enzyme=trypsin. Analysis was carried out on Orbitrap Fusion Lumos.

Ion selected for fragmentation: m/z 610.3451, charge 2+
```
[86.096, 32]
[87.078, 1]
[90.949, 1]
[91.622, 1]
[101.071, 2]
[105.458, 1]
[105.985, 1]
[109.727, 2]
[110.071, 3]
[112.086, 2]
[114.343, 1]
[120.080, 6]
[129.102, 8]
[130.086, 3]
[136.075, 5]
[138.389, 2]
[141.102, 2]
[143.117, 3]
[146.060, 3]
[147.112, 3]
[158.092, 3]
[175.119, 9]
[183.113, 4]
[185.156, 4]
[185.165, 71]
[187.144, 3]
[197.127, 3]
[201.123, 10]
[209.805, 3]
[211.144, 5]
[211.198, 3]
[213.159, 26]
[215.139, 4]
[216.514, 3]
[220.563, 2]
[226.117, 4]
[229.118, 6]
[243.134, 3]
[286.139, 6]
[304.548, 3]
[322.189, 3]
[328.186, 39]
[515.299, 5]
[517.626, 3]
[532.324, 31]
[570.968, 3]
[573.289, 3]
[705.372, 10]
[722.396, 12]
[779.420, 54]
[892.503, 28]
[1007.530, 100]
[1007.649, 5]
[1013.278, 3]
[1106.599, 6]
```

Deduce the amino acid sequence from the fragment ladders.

The neutral mass calculated from the precursor m/z 610.3451 and charge 2+ is 1218.676 Da.

y series, C-terminal residue first, counted from water plus a proton (19.018):
y1 175.119: +156.101 = R
y2 322.189: +147.070 = F
y4 532.324: +210.135 = a gap that may be L/I + P (this step gives no order)
y5 722.396: +190.072 = W(+3.99)
y6 779.420: +57.024 = G
y7 892.503: +113.083 = L/I
y8 1007.530: +115.027 = D
y9 1106.599: +99.069 = V
Subtract the last y ion from the whole peptide (MH+): 113.08 = L/I

Reading from the N-terminal end, the b series starts at a proton (1.007):
b2 213.159: +212.152 = a gap that may be L/I + V (this step gives no order)
b3 328.186: +115.027 = D

Putting the steps together: LVDLGW[Trp->Kynurenin](210.135 Da)FR. This is not a full sequence. Each L may be isoleucine.

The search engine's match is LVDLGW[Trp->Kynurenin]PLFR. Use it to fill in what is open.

The gap of 210.135 is PL, calculated 210.137.
Whole peptide: calculated 1218.676 Da, measured 1218.676.

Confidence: 90%
What each peak is: L/I immonium at 86.096, R-NH3 immonium at 112.086, F immonium at 120.080, y1-NH3 at 158.092, y1 at 175.119, a2 at 185.165, internal DL-CO at 201.123, internal PL at 211.144, b2 at 213.159, internal DL at 229.118, internal DLG at 286.139, y2 at 322.189, b3 at 328.186, y4-NH3 at 515.299, y4 at 532.324, y5-NH3 at 705.372, y5 at 722.396, y6 at 779.420, y7 at 892.503, y8 at 1007.530, y9 at 1106.599